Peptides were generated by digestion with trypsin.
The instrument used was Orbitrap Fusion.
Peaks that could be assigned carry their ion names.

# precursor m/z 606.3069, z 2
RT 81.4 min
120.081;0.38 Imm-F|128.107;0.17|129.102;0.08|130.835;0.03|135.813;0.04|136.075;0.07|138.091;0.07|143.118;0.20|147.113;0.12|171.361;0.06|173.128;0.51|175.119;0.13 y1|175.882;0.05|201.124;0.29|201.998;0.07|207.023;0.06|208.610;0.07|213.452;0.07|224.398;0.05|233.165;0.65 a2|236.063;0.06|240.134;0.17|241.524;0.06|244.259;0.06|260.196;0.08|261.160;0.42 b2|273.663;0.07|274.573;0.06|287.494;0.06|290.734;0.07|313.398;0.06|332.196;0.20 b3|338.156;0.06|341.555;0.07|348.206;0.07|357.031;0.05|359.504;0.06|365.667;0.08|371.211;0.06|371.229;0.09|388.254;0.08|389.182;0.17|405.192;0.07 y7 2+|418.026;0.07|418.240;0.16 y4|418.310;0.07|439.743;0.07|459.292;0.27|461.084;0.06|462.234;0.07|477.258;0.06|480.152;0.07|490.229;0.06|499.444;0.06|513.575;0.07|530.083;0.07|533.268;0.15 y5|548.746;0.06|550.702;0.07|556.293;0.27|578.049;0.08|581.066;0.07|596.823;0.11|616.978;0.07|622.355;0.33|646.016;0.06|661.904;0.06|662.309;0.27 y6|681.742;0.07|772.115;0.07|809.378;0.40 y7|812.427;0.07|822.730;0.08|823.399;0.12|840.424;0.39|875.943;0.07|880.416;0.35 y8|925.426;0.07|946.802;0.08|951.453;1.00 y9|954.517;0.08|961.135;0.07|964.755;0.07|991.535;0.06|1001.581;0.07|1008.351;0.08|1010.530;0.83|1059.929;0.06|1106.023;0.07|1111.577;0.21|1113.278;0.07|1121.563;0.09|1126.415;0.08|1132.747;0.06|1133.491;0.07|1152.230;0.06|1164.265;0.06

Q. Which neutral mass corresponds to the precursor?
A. In daltons, 1210.599, from (m/z − 1.00728) × 2.

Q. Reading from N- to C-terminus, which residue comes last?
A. Arginine [R].

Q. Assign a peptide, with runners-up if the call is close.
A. FLAAFEDAATR
How sure: very high, 99%

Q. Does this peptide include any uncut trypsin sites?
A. It has none.

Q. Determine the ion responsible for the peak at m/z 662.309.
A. Peak at m/z 662.309, assigned y6: the last 6 residues (EDAATR), charge 1+.